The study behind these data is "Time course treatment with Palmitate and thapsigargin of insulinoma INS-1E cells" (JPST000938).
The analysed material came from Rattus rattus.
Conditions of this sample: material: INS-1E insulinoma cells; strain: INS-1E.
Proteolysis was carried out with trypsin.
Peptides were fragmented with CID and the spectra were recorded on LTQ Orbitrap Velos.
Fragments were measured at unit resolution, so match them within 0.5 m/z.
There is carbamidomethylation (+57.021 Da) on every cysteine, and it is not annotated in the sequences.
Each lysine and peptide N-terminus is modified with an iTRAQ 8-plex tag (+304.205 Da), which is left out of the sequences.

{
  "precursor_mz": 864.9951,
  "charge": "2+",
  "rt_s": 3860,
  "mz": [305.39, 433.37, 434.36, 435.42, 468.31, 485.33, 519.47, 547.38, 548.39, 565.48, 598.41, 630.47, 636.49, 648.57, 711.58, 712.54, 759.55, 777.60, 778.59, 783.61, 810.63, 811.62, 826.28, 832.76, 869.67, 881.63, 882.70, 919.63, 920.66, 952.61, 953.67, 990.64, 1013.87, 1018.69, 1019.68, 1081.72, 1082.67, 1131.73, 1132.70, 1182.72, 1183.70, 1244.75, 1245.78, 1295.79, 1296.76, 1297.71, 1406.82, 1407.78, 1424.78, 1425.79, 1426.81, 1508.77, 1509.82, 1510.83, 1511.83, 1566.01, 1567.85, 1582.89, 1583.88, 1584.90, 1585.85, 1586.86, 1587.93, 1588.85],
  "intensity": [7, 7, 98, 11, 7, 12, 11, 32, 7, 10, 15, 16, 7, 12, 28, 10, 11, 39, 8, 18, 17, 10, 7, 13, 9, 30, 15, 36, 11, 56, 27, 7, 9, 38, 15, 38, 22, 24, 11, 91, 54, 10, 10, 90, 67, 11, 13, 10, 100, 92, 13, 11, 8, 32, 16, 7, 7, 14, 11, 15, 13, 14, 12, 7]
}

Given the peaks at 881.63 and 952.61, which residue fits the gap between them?
The separation is 70.98, consistent with alanine (A) at residue mass 71.04.

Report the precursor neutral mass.
A neutral mass of 1727.976 Da follows from (m/z − 1.00728) × 2.

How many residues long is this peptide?
Length: 12 residues.

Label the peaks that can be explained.
485.33  y(3)
598.41  y(4)
711.58  y(5)
810.63  y(6)
881.63  y(7)
952.61  y(8)
1081.72  y(9)
1182.72  y(10)
1295.79  y(11)
434.36  b(1)
547.38  b(2)
777.60  b(4)
919.63  b(6)
1018.69  b(7)
1131.73  b(8)
1244.75  b(9)
468.31  y(3)-17
630.47  b(3)-18
759.55  b(4)-18
519.47  a(2)
990.64  a(7)
648.57  b(3) or y(11)^2
435.42  b(1) M+1
548.39  b(2) M+1
712.54  y(5) M+1
778.59  b(4) M+1
811.62  y(6) M+1
882.70  y(7) M+1
920.66  b(6) M+1
953.67  y(8) M+1
1019.68  b(7) M+1
1082.67  y(9) M+1
1132.70  b(8) M+1
1183.70  y(10) M+1
1296.76  y(11) M+1

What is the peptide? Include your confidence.
EITEAAVLLFYR, 0.99

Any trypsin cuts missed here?
Zero missed sites.

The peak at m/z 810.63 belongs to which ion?
At m/z 810.63: y(6), corresponding to the last 6 residues (VLLFYR), charge 1+.

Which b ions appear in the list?
b1, b2, b4, b6, b7, b8 and b9.